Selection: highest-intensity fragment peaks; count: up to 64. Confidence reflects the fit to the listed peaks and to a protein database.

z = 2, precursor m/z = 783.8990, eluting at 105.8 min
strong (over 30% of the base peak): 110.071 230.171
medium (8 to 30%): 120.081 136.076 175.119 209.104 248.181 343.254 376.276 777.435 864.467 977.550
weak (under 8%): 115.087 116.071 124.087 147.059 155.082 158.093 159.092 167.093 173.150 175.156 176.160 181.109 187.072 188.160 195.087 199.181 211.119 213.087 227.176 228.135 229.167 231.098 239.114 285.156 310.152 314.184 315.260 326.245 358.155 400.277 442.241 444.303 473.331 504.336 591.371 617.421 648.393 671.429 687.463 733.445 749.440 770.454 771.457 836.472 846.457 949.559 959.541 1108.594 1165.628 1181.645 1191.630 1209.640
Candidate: (tmt)-LTFGESLMTHAM
Confidence in the match: 0.99
Other possibilities: none found
Formula: C66[13C]4H112N15[15N]O20S2; Calculated monoisotopic mass: 1565.7785 Da; Error: +3.2 ppm; Explained intensity: 72%; Bonds covered: 9 of 11; Protein match: Bleomycin hydrolase (BLMH, Q13867); Residues: 363-374; Neutral mass: 1565.783 Da; Specificity: one end was not made by the enzyme
Peak identities: immonium H at 110.071, immonium F at 120.081, internal HA-CO at 181.109, internal GE at 187.072, internal HA at 209.104, internal TH-CO at 211.119, intact tag at 230.171, internal TH at 239.114, internal THA at 310.152, a1 at 315.260, b1 at 343.254, y3 at 358.155, b2 at 444.303, b3 at 591.371, b4 at 648.393, a5 at 749.440, b5 at 777.435, a6 at 836.472, b6-H2O at 846.457, b6 at 864.467, a7 at 949.559, b7-H2O at 959.541, b7 at 977.550, b8 at 1108.594, a9 at 1181.645, b9-H2O at 1191.630, b9 at 1209.640

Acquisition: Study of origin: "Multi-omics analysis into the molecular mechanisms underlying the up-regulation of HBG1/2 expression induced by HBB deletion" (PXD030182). Sample origin: Homo sapiens. The sample: strain: HUDEP2; material: cells; mixed conditions: wild type and HBB knockout. Peptides were produced with trypsin as the protease. Instrument: LTQ Orbitrap, HCD.